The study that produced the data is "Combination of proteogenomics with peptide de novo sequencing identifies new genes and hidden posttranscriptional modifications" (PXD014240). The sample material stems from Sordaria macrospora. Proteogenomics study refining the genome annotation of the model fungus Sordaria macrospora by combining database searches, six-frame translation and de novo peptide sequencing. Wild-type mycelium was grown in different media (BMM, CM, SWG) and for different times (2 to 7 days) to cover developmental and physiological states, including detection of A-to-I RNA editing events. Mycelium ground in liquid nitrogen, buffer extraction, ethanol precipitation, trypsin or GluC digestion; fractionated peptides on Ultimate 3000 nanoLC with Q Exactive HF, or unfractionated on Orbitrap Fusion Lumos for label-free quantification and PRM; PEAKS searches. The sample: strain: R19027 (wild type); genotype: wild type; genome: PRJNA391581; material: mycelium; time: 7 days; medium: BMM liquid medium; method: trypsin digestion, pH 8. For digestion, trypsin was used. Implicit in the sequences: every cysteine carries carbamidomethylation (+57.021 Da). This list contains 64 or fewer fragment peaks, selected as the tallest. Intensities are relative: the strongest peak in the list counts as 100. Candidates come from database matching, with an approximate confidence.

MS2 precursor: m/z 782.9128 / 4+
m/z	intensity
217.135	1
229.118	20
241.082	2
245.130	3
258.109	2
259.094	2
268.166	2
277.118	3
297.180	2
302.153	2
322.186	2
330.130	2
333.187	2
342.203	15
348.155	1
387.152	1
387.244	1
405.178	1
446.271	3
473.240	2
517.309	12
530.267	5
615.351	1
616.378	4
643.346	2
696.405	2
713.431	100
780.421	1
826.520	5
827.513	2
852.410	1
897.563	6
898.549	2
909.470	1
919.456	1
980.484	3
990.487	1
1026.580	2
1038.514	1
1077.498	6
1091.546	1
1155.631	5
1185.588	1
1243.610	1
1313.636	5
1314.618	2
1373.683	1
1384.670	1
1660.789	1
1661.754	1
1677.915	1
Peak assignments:
ion	m/z
y3 +TGR	333.187
y4 +L	446.271
y5 +A	517.309
y6 +V	616.378
y7 +P	713.431
y8 +I	826.520
y9 +A	897.563
y10 +E	1026.580
y11 +E	1155.631
y16	1677.915
y22(3+)	780.421
b2 +DL	229.118
b3 +L	342.203
b4 +M	473.240
b5 +G	530.267
b6 +I	643.346
b8 +FE	919.456
b9 +A	990.487
y7-NH3	696.405
a6	615.351
int. LM-CO	217.135
int. EE-H2O	241.082
int. LM	245.130
int. QE	258.109
int. EE	259.094
int. PVA	268.166
int. FE	277.118
int. LMG	302.153
int. EEA	330.130
int. FEA	348.155
int. QEE	387.152
int. FEAG	405.178
Peptide call: DLLMGIFEAGFEKPSPIQEEAIPVALTGR
Confidence: very high, 99%
Other candidates: nothing close
Mods: none
Molecular formula: C142H226N34O43S
Calculated mass: 3127.6264 Da
Precursor error: -1.4 ppm
Matched intensity: 85%
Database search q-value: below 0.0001
From protein: ATP-dependent RNA helicase DHH1 (SMACR_06365, A0A8S8ZH69)
Stretches of unproven order: D1-L2, G10-K13, P14-Q18, T27-R29